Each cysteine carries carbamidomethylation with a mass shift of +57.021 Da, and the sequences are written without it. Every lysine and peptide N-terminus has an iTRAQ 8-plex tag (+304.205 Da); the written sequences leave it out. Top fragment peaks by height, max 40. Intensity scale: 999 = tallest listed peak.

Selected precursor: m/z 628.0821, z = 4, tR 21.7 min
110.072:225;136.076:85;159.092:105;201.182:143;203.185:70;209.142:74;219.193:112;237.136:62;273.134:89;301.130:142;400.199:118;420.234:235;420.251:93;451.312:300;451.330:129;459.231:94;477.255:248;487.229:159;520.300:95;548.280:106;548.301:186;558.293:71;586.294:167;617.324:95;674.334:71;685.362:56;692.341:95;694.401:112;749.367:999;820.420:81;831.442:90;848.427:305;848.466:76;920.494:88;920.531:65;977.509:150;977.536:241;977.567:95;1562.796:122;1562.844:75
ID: DGASGGVVSVYHVGPEGWK [99%]
Precursor neutral mass: 2508.299 Da
Matched peaks:
110.072	imm H
136.076	imm Y
159.092	imm W
420.234	b1
451.312	y1
477.255	b2
520.300	a3
548.301	b3
617.324	b4-H2O
674.334	b5-H2O
692.341	b5
694.401	y3
749.367	b6
831.442	y12++
848.427	b7
920.494	y5
977.536	y6
1562.844	y11

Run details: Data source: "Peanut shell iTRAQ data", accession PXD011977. The origin of the sample is Arachis hypogaea. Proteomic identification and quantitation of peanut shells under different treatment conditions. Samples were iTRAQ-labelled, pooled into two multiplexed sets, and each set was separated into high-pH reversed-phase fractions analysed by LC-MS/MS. The sample: run type: fraction series; material: shell; extract: high-pH reversed-phase peptide fraction; itraq channels: mixed treatment conditions. Peptides were generated by digestion with trypsin. The measurements were made on TripleTOF 5600.